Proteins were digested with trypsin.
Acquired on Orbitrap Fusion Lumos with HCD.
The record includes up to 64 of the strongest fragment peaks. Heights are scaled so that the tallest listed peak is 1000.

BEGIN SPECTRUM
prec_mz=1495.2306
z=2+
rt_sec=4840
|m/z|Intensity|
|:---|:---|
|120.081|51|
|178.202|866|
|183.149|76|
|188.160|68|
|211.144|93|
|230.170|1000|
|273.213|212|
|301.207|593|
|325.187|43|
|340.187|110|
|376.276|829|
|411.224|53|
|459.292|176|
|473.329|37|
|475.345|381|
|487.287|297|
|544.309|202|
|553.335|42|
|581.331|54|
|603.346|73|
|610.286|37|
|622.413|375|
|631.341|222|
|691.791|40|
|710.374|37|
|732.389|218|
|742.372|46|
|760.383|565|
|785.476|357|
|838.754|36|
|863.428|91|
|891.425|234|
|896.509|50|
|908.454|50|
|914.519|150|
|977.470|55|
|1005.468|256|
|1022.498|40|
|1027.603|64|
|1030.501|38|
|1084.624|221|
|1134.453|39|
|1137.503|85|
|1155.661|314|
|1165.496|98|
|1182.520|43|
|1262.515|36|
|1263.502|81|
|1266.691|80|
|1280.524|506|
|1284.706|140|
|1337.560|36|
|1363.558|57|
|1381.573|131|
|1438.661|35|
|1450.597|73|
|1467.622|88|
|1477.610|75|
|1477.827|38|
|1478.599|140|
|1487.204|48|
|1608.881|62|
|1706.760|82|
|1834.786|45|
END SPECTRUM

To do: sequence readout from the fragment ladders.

The precursor is at m/z 1495.2306, its charge is 2+, and its neutral mass is 2988.447 Da.

y ions: C-terminus first, starting mass water plus a proton (19.018):
y1 376.276: +357.258 = K(+229.16)
y2 475.345: +99.069 = V
y3 622.413: +147.068 = F
y4 785.476: +163.063 = Y
y5 914.519: +129.043 = E
y6 1027.603: +113.084 = L/I
y7 1084.624: +57.021 = G
y8 1155.661: +71.037 = A
y9 1284.706: +129.045 = E
y(n) 1608.881: +324.175 = a stretch that the mass alone does not identify
Delta (MH+ - last y): 1380.57 = a stretch that the mass alone does not identify

b fragments, read from the N-terminus, starting with one proton (1.007):
b1 301.207: +300.200 = A with the terminal +229.16
b2 487.287: +186.080 = W
b3 544.309: +57.022 = G
b4 631.341: +87.032 = S
b5 760.383: +129.042 = E
b6 891.425: +131.042 = M
b7 1005.468: +114.043 = N
b8 1165.496: +160.028 = C(+57.02)
b9 1280.524: +115.028 = D
b10 1381.573: +101.049 = T
b(n) 1834.786: +453.213 = a stretch that the mass alone does not identify

Reading, N- to C-terminus: (+229.16)-AWGSEMNC(+57.02)DT<gap 324.175>EAGLEYFVK(+229.16) (unresolved stretches are given as masses). I and L are not distinguished.

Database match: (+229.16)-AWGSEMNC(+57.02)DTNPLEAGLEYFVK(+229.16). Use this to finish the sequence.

The gap of 324.175 is NPL, calculated 324.180.
The peptide's calculated mass is 2988.440 Da.

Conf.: 99%
Fragment matches:
m/z 230.170: cleaved tag
m/z 376.276: y1
m/z 301.207: b1
m/z 760.383: b5
m/z 1280.524: b9
m/z 475.345: y2
m/z 622.413: y3
m/z 785.476: y4
m/z 1155.661: y8
m/z 487.287: b2
m/z 1005.468: b7
m/z 891.425: b6
m/z 631.341: b4
m/z 1084.624: y7
m/z 732.389: a5
m/z 273.213: a1
m/z 544.309: b3
m/z 459.292: a2
m/z 914.519: y5
m/z 1284.706: y9
m/z 1478.599: b11-NH3
m/z 1381.573: b10
m/z 340.187: int PLE
m/z 1165.496: b8
m/z 211.144: int PL
m/z 863.428: a6
m/z 1137.503: a8
m/z 1263.502: b9-NH3
m/z 1266.691: y9-H2O
m/z 183.149: int PL-CO
m/z 1477.610: b11-H2O
m/z 603.346: a4
m/z 1027.603: y6
m/z 1608.881: y12
m/z 1363.558: b10-H2O
m/z 977.470: a7
m/z 581.331: int PLEAGL
m/z 411.224: int PLEA
m/z 120.081: Imm-F
m/z 896.509: y5-H2O
m/z 742.372: b5-H2O
m/z 1834.786: b14
m/z 325.187: int NPL
m/z 1477.827: y11-NH3
m/z 1262.515: b9-H2O